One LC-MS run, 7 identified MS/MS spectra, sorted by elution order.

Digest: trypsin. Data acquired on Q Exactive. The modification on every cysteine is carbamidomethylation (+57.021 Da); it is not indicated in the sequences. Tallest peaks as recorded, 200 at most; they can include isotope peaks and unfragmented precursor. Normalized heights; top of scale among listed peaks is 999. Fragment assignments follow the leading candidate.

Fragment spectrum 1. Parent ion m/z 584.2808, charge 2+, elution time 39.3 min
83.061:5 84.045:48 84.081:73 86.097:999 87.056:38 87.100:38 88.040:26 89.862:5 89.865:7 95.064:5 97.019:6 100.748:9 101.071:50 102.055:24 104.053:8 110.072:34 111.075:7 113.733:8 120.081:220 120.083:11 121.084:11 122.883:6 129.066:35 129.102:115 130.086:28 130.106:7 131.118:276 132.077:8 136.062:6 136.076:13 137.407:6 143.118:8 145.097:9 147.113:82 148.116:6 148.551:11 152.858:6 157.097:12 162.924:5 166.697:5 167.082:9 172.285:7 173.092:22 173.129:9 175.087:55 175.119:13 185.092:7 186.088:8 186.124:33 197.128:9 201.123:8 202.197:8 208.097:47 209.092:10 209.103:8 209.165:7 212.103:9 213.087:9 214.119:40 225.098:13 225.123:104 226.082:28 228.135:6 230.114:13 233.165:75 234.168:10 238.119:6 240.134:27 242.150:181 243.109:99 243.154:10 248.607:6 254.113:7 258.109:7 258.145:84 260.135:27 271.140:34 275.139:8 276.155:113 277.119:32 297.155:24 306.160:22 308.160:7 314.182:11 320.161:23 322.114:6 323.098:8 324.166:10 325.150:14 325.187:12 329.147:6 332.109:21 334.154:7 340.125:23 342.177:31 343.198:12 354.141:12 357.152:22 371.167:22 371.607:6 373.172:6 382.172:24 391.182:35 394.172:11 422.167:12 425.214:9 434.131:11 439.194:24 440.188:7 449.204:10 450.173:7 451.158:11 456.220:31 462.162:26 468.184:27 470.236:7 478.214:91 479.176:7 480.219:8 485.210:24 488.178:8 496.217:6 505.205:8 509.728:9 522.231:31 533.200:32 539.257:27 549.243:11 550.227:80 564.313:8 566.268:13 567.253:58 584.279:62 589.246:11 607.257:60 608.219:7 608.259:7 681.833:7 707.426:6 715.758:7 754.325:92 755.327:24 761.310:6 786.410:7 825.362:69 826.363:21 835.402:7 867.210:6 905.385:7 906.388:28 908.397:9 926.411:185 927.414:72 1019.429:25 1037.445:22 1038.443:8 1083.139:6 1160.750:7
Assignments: 86.097 immonium L/I, 120.081 immonium F, 926.411 y8, 242.150 b2, 129.102 y1-H2O, 276.155 y2, 225.123 b2-NH3, 754.325 y6, 478.214 y4, 258.145 y2-H2O, 147.113 y1, 84.081 immonium K-NH3, 927.414 y8 M+1, 825.362 y7, 584.279 precursor(2+), 607.257 y5, 101.071 immonium Q, 84.045 immonium E-H2O, 87.100 immonium L/I M+1, 391.182 y3, 277.119 int(FE), 130.086 y1-NH3, 88.040 immonium D, 102.055 immonium E, 755.327 y6 M+1, 320.161 int(TAF), 1037.445 y9-NH3, 173.092 int(TA), 332.109 int(ESD), 826.363 y7 M+1, 230.114 int(QT), 343.198 b3, 325.187 b3-H2O, 589.246 y5-H2O, 121.084 immonium F M+1, 243.154 b2 M+1, 449.204 int(TAFE), 908.397 y8-H2O, 145.097 int(TA-CO), 212.103 int(QT-H2O), 1038.443 y9-NH3 M+1, 608.259 y5 M+1, 130.106 y1-H2O M+1, 479.176 int(FESD), 148.116 y1 M+1, 373.172 y3-H2O
Top hit: IQTAFESDEK 0.99
Chemical formula: C50H78N12O20

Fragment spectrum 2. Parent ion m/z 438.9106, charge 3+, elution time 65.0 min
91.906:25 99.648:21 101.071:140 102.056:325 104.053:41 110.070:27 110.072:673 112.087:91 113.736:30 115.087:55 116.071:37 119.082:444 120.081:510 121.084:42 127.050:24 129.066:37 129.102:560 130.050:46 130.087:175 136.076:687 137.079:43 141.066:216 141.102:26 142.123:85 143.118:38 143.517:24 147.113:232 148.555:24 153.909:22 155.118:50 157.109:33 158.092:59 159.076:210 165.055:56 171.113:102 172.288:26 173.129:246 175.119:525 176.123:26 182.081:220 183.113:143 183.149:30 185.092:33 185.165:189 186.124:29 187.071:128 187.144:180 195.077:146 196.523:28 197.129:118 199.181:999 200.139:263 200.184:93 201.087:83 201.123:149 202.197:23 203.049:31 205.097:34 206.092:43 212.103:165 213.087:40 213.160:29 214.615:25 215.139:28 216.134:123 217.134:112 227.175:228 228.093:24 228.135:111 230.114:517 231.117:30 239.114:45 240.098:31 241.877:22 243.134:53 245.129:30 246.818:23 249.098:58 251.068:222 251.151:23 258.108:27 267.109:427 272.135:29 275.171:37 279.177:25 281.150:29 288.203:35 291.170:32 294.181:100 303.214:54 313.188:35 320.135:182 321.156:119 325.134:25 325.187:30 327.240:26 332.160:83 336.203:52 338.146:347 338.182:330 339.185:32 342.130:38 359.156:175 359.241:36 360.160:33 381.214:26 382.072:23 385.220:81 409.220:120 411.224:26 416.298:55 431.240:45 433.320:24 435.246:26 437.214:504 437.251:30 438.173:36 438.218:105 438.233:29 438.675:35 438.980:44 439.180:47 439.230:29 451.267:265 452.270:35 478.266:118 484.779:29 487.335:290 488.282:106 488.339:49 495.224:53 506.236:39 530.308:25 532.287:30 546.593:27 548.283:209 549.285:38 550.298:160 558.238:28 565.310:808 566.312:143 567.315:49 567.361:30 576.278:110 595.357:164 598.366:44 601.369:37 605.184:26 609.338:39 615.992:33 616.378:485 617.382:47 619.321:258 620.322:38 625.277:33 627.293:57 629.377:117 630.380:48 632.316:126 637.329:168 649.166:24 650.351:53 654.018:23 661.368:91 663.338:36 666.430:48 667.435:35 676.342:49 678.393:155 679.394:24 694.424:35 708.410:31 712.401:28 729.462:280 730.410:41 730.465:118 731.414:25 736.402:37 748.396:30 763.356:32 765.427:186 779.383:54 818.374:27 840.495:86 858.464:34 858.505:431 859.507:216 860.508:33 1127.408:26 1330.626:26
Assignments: 565.310 y4, 136.076 immonium Y, 110.072 immonium H, 175.119 y1, 437.214 b4, 267.109 b2, 338.146 b3, 338.182 y2, 102.056 immonium E, 451.267 y3, 619.321 b6-H2O, 548.283 y4-NH3, 765.427 y6, 320.135 b3-H2O, 637.329 b6, 550.298 b5, 678.393 y5, 566.312 y4 M+1, 409.220 a4, 321.156 y2-NH3, 438.218 b4 M+1, 661.368 y5-NH3, 112.087 immonium R-NH3, 158.092 y1-NH3, 249.098 b2-H2O, 567.315 y4 M+2, 239.114 a2, 137.079 immonium Y M+1, 609.338 a6, 549.285 y4-NH3 M+1, 620.322 b6-H2O M+1, 452.270 y3 M+1, 157.109 y1-H2O, 339.185 y2 M+1, 532.287 b5-H2O, 748.396 y6-NH3, 176.123 y1 M+1, 679.394 y5 M+1
Top hit: HEAVLSLNLYR 0.99
Chemical formula: C59H95N17O17

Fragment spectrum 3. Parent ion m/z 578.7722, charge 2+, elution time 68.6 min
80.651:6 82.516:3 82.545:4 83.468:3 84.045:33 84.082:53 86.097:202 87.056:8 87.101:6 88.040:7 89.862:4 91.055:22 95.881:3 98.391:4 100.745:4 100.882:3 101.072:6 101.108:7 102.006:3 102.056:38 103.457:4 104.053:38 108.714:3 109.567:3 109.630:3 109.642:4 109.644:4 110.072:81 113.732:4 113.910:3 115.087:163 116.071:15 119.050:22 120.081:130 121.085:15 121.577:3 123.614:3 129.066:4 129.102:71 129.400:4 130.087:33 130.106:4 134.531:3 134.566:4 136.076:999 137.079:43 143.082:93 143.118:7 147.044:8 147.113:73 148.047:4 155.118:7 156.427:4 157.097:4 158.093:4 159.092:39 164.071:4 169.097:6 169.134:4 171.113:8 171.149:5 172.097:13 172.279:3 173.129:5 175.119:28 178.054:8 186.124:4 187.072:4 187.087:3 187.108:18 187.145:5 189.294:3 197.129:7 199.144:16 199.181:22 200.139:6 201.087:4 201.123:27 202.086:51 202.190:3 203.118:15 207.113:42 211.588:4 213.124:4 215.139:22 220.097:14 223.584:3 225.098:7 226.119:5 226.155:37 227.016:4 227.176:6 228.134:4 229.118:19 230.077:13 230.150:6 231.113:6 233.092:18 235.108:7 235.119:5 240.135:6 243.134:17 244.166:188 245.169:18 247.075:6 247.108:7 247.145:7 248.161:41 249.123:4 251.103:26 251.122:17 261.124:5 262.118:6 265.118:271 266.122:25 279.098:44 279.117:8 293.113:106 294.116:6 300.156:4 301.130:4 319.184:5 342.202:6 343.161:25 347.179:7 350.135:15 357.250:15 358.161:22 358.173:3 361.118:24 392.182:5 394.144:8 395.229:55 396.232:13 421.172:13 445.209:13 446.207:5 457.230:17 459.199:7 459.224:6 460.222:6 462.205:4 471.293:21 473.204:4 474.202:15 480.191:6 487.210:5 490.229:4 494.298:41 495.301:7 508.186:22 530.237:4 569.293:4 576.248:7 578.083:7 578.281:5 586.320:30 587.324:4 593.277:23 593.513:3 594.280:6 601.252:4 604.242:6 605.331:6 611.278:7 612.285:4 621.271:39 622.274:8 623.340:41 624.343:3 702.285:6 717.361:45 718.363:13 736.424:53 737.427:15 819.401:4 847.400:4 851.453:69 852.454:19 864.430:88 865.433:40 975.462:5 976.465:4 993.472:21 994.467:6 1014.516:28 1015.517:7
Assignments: 136.076 immonium Y, 265.118 a2, 86.097 immonium L/I, 244.166 y2, 120.081 immonium F, 293.113 b2, 864.430 y7, 147.113 y1, 129.102 y1-H2O, 84.082 immonium K-NH3, 717.361 y6, 137.079 immonium Y M+1, 865.433 y7 M+1, 102.056 immonium E, 104.053 immonium M, 226.155 y2-H2O, 130.087 y1-NH3, 84.045 immonium E-H2O, 586.320 y5, 343.161 int(DNL), 266.122 a2 M+1, 361.118 int(MDN), 508.186 int(FMDN), 993.472 y8, 471.293 y4, 245.169 y2 M+1, 251.122 int(FM-CO), 121.085 immonium F M+1, 474.202 int(MDNL), 357.250 y3, 230.077 int(DN), 718.363 y6 M+1, 279.117 int(FM), 394.144 int(FMD), 87.056 immonium N, 88.040 immonium D, 101.108 immonium K, 200.139 int(NL-CO), 994.467 y8 M+1, 247.075 int(MD), 87.101 immonium L/I M+1, 294.116 b2 M+1, 975.462 y8-H2O, 228.134 int(NL), 569.293 y5-NH3, 976.465 y8-H2O M+1, 587.324 y5 M+1, 847.400 y7-NH3, 130.106 y1-H2O M+1
Top hit: YEFMDNLPK 0.99
Chemical formula: C53H77N11O16S
Likely interfering peptide: AAYDIEVFTK [z=2] - 143.082 b2, 248.161 y2, 395.229 y3, 421.172 b4, 494.298 y4, 623.340 y5, 736.424 y6, 851.453 y7, 1014.516 y8

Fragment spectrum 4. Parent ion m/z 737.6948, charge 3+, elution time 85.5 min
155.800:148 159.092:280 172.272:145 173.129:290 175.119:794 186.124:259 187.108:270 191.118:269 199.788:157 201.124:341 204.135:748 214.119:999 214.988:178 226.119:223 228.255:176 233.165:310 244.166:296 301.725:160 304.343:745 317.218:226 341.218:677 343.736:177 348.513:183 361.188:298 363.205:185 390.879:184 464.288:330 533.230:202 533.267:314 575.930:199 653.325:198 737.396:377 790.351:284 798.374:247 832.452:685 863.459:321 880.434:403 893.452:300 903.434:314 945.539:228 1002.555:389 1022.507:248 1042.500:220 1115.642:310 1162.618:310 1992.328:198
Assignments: 204.135 y2, 880.434 y7, 464.288 y4, 187.108 y2-NH3, 186.124 y2-H2O, 1022.507 y9, 798.374 b7, 317.218 y3, 1042.500 b9
Top hit: IQGQNQEMLFAACQQFLGK 0.90
Chemical formula: C96H151N27O29S2

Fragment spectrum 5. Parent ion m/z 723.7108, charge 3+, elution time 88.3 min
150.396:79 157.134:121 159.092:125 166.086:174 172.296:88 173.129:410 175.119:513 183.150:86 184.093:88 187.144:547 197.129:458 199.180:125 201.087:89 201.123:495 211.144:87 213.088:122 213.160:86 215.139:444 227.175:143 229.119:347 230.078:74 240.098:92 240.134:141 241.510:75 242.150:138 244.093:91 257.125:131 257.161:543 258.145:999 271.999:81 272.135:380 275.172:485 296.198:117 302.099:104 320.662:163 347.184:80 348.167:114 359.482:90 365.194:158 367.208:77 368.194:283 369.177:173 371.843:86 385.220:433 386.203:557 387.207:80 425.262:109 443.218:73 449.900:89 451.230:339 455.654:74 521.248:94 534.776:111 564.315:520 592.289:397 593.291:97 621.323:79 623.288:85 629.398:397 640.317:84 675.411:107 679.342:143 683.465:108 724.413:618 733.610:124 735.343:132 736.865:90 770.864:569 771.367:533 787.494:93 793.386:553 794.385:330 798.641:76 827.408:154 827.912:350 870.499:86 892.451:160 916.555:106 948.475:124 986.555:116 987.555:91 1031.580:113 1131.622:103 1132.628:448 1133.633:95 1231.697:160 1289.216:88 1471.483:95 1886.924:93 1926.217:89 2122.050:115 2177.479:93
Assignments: 258.145 y2-NH3, 770.864 b13(2+), 386.203 y3-NH3, 257.161 y2-H2O, 771.367 b13(2+) M+1, 275.172 y2, 385.220 y3-H2O, 629.398 y5, 592.289 b10(2+), 272.135 b2, 320.662 b5(2+), 827.408 b14(2+), 986.555 y8, 534.776 b9(2+), 987.555 y8 M+1, 623.288 b5-NH3, 640.317 b5, 387.207 y3-NH3 M+1
Top hit: RDRPDISIDDLEDLLQQK 0.90
Chemical formula: C91H153N27O34

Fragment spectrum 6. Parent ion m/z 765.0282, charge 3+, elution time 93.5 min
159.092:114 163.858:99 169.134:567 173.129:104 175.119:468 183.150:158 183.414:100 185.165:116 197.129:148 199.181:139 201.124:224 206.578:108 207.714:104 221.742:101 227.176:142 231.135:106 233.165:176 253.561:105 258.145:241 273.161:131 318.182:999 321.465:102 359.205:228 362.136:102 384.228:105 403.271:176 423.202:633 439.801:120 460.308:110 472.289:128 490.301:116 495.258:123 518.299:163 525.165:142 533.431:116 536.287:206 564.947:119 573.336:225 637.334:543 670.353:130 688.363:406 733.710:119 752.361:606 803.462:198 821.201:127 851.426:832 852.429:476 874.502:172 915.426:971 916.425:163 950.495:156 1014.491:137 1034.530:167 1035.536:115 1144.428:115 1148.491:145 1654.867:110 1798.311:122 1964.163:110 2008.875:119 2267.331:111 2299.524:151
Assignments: 318.182 b3, 915.426 y7, 851.426 y7-CH4SO, 423.202 y3, 752.361 y6, 637.334 y5, 852.429 y7-CH4SO M+1, 175.119 y1, 688.363 y6-CH4SO, 258.145 int(GSL), 359.205 y3-CH4SO, 573.336 y5-CH4SO, 536.287 y4, 518.299 b5, 916.425 y7 M+1, 950.495 y8-CH4SO, 1148.491 b11-H2O, 1014.491 y8, 472.289 y4-CH4SO, 490.301 a5
Top hit: LGFISPSCCGSLVYDTLTM[Oxidation]R 0.90
Chemical formula: C98H157N25O32S3

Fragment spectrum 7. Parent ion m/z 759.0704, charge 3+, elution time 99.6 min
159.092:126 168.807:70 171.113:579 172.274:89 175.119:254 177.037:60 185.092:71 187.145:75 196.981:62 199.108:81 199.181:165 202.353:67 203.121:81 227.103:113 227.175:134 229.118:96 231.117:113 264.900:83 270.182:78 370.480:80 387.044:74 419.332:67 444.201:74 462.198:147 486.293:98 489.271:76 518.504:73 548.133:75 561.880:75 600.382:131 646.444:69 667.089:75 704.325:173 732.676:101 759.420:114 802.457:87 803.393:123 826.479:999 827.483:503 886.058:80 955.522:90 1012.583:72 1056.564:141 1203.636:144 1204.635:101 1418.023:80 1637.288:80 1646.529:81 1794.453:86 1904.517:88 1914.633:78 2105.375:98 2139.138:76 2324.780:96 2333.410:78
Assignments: 826.479 y7, 171.113 b2, 827.483 y7 M+1, 175.119 y1, 704.325 int(PSNYLE), 462.198 int(PSNY), 1203.636 y10, 1056.564 y9, 600.382 y5, 1204.635 y10 M+1, 955.522 y8, 270.182 b3, 489.271 int(LEVF)
Top hit: GIVPSNYLEVFTEPEVQVVR 0.90
Chemical formula: C104H163N25O32